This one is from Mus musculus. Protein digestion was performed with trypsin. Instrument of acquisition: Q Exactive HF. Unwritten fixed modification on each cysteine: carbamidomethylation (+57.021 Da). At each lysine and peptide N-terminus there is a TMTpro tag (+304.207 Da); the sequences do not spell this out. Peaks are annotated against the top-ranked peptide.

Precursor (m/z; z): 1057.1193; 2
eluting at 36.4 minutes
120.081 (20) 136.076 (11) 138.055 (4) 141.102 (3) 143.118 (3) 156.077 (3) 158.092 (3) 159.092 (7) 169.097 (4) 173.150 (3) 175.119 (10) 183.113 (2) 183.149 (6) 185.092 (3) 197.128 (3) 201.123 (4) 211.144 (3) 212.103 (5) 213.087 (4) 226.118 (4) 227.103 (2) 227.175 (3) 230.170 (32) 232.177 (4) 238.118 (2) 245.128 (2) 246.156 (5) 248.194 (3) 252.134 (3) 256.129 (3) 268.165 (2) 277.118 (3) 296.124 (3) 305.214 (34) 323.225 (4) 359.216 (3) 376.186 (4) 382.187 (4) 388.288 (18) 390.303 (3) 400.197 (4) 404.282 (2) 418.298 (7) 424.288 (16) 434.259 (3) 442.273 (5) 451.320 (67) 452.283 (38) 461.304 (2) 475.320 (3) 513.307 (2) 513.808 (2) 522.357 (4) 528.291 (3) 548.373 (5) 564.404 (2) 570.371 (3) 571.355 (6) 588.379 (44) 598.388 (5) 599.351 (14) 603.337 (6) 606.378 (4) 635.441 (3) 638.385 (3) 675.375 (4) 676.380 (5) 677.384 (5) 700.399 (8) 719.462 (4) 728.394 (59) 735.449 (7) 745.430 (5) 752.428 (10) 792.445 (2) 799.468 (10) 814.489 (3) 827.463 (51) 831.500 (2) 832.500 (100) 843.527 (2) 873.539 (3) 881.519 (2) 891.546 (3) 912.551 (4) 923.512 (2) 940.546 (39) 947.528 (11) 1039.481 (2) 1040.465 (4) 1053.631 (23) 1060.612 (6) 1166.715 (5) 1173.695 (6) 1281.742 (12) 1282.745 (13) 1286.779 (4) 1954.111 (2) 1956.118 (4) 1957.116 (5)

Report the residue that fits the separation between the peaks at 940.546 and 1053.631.
A residue mass of 113.084, that of leucine or isoleucine (L/I), matches the observed gap of 113.085.

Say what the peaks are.
* 832.500 = y4
* 451.320 = y1
* 728.394 = b3
* 827.463 = b4
* 588.379 = y2
* 940.546 = b5
* 452.283 = b1
* 305.214 = tag ion
* 1053.631 = b6
* 120.081 = immonium F
* 424.288 = a1
* 599.351 = b2
* 1282.745 = b8 iso1
* 1281.742 = b8
* 947.528 = y5
* 799.468 = a4
* 700.399 = a3
* 735.449 = y3
* 1173.695 = y7
* 1060.612 = y6
* 571.355 = a2
* 1166.715 = b7
* 1286.779 = y8
* 376.186 = FEV internal
* 912.551 = a5
* 382.187 = PFH internal
* 213.087 = DP internal
* 277.118 = FE internal
* 814.489 = y4-H2O
* 185.092 = DP-CO internal
* 570.371 = y2-H2O
* 227.175 = IL internal
* 245.128 = PF internal

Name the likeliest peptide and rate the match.
FFEVILIDPFHK
Confidence: 99%

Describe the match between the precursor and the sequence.
With a calculated m/z of 1057.1207, the error comes to -1.3 ppm.

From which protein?
Large ribosomal subunit protein eL15 (Rpl15, Q9CZM2), residues 129 to 140.